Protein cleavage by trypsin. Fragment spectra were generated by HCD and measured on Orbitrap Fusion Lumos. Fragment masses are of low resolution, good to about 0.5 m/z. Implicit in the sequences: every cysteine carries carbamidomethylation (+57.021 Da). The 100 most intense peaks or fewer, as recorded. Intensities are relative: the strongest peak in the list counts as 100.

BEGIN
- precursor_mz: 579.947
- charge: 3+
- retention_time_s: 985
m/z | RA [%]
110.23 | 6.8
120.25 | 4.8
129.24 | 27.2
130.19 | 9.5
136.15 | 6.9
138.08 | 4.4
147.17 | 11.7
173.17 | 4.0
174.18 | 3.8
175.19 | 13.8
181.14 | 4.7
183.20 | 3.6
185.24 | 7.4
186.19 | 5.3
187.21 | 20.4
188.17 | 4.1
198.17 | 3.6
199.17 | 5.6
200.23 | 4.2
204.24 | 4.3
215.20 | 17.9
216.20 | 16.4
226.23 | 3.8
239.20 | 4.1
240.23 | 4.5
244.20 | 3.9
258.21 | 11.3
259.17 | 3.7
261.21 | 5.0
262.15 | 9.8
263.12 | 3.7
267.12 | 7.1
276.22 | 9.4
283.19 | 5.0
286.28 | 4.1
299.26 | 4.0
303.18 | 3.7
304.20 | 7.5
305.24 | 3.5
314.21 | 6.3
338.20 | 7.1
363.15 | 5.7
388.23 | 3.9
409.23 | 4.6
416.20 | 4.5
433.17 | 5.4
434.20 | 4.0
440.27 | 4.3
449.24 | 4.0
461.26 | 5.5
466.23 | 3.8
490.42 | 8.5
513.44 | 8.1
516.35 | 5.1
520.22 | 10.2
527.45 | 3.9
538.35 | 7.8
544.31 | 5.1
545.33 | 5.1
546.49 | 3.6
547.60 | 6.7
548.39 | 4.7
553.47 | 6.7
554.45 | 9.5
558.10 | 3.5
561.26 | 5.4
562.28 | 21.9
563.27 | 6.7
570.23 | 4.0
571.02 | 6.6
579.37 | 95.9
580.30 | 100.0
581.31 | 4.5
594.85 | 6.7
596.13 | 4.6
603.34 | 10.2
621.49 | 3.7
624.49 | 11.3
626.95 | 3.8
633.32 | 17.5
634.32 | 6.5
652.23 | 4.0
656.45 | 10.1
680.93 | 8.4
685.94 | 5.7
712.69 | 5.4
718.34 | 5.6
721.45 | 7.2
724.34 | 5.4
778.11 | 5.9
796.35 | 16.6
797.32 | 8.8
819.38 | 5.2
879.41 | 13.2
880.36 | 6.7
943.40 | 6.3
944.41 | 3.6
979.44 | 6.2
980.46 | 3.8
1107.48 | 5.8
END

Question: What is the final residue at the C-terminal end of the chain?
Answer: R = arginine.

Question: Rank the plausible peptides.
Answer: DVVIGM[Oxidation]GACTDSKVNR - 99%

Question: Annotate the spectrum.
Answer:
175.19	y1
187.21	a2
215.20	b2
286.28	a3
314.21	b3
388.23	y3
490.42	y8^2+
516.35	y4
554.45	y10^2+
603.34	y5
656.45	y12^2+
718.34	y6
819.38	y7
979.44	y8
980.46	y8 13C
1107.48	y10

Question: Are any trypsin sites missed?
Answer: n = 1; after K13.

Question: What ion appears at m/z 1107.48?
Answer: It is y10 at m/z 1107.48: the last 10 residues (GACTDSKVNR), charge 1+.

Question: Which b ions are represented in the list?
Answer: b2 and b3.